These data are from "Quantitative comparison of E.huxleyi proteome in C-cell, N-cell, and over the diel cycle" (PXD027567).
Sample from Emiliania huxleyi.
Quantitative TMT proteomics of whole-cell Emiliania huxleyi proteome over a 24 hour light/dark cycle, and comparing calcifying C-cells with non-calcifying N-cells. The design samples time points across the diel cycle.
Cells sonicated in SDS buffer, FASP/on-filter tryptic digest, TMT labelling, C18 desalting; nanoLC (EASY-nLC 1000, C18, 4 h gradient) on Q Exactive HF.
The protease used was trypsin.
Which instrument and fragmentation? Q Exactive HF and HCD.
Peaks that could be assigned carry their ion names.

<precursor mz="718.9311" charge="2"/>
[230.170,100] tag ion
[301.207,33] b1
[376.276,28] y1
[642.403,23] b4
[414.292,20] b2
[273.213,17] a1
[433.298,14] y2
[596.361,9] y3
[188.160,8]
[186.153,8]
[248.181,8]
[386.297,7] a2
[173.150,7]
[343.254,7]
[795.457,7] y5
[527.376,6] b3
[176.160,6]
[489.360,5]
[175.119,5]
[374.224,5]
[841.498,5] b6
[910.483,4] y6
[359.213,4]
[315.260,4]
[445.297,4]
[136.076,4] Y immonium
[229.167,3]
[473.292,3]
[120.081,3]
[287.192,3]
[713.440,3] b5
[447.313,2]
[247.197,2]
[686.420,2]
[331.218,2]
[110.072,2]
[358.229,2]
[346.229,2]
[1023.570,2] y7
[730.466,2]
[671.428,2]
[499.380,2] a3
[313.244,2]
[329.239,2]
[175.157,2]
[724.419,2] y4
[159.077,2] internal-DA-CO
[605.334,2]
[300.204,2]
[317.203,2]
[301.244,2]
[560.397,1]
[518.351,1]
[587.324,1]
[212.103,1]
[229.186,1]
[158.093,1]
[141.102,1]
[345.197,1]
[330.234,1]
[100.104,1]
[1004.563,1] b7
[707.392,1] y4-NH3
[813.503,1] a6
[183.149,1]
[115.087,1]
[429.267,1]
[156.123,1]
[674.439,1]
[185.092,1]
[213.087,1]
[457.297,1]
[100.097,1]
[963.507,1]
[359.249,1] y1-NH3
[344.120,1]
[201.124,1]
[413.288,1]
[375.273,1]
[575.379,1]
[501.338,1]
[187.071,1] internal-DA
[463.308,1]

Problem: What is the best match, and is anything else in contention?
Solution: [TMT6plex]-ALLDAQYGK[TMT6plex]
Assignment confidence: 99%

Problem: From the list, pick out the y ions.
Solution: y1, y2, y3, y4, y5, y6 and y7.